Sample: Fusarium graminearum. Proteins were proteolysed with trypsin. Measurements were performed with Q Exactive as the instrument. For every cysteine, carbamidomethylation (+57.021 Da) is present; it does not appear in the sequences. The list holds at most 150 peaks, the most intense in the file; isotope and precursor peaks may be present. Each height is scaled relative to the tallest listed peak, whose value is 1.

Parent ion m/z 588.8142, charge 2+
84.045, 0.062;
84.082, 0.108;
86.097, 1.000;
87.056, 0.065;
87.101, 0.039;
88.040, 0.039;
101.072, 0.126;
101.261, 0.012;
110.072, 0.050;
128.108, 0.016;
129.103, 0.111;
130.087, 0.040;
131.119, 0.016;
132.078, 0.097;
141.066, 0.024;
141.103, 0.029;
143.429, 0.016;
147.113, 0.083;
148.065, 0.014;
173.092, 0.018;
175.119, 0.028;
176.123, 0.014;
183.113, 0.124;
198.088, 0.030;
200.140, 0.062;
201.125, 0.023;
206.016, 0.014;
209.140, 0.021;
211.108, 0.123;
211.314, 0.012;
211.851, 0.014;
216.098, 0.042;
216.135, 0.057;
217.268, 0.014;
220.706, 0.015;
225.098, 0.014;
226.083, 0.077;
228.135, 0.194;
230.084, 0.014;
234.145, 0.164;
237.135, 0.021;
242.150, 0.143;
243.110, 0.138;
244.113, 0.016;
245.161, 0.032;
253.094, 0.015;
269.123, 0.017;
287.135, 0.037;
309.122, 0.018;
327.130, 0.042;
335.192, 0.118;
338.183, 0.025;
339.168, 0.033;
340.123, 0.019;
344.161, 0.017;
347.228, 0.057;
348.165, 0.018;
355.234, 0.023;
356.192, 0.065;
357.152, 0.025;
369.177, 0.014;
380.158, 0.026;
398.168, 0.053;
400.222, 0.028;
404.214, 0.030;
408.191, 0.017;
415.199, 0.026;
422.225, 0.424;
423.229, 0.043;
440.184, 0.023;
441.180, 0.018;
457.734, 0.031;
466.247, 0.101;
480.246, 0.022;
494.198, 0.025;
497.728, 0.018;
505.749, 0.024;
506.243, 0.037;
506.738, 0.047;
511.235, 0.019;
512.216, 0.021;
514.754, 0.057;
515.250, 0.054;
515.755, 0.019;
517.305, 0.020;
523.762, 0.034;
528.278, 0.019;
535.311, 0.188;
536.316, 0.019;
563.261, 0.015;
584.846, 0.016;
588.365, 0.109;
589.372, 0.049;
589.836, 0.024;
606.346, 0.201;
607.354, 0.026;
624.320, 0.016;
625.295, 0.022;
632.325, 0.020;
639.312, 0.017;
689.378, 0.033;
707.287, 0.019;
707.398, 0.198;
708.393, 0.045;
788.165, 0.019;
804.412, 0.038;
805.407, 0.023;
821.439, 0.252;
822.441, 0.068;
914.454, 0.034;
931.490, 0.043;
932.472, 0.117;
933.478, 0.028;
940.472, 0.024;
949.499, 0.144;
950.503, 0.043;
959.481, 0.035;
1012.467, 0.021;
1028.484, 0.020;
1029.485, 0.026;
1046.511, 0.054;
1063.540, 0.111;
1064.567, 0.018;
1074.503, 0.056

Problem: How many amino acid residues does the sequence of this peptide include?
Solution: Residues: 11.

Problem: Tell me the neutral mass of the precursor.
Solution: 1175.614 Da, obtained as 2 × (m/z − 1.00728).

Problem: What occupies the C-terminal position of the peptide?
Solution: K, lysine.

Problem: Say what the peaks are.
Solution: {"147.113": "y1", "234.145": "y2", "335.192": "y3", "422.225": "y4", "535.311": "y5", "606.346": "y6", "707.398": "y7", "821.439": "y8", "949.499": "y9", "1063.540": "y10", "228.135": "b2", "356.192": "b3", "129.103": "y1-H2O", "130.087": "y1-NH3", "216.135": "y2-H2O", "404.214": "y4-H2O", "689.378": "y7-H2O", "804.412": "y8-NH3", "931.490": "y9-H2O", "932.472": "y9-NH3", "466.247": "y9-H2O++", "1046.511": "y10-NH3", "523.762": "y10-NH3++", "211.108": "b2-NH3", "338.183": "b3-H2O", "339.168": "b3-NH3", "625.295": "b6-NH3", "200.140": "a2", "173.092": "internal TA", "183.113": "internal IS-H2O", "198.088": "internal NT-H2O", "201.125": "internal IS", "216.098": "internal NT", "243.110": "internal NQ", "269.123": "internal NTA-H2O", "287.135": "internal NTA", "357.152": "internal NQN", "400.222": "internal NTAI", "84.045": "Q-NH3 immonium", "84.082": "K-NH3 immonium", "86.097": "L/I immonium", "87.056": "N immonium", "101.072": "Q immonium", "87.101": "L/I immonium isotope", "244.113": "internal NQ isotope", "423.229": "y4 isotope", "536.316": "y5 isotope", "607.354": "y6 isotope", "822.441": "y8 isotope", "933.478": "y9-NH3 isotope", "950.503": "y9 isotope"}

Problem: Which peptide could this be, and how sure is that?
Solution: INQNTAISTSK
Est. probability: 99%

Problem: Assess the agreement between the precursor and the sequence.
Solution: Computed m/z 588.8146, giving -0.7 ppm error.